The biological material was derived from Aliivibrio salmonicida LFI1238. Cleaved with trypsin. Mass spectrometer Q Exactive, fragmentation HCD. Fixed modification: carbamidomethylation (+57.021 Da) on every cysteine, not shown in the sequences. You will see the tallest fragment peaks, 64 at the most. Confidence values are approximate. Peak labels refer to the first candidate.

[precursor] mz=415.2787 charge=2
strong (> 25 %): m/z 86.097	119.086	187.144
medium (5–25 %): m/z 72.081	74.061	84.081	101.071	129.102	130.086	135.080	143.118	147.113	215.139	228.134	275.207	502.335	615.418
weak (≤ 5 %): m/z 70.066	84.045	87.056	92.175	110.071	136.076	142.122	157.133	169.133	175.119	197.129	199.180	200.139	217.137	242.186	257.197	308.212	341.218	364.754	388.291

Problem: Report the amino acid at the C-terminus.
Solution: K, that is, lysine.

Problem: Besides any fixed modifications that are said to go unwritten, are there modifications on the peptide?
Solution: No, there is none to report.

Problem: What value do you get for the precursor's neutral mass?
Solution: Applying (m/z − 1.00728) × 2 yields 828.543 Da.

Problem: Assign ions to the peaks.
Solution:
74.06 a1
84.08 immonium K-NH3
86.10 immonium L/I
87.06 immonium N
129.10 y1-H2O
130.09 y1-NH3
147.11 y1
187.14 a2
197.13 b2-H2O
200.14 internal IN-CO
215.14 b2
228.13 internal IN
242.19 internal IK
257.20 y2-H2O
275.21 y2
308.21 y5^2
341.22 internal LIN
364.75 y6^2
388.29 y3
502.34 y4
615.42 y5

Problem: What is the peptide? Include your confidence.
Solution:
1. TLINIKK, probability 99%

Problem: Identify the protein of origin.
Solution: High-affinity zinc uptake system protein ZnuA (znuA, B6EHW0), residues 225 to 231.

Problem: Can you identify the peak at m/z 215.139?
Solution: m/z 215.139 is identified as b2, representing the first 2 residues (TL), charge 1+.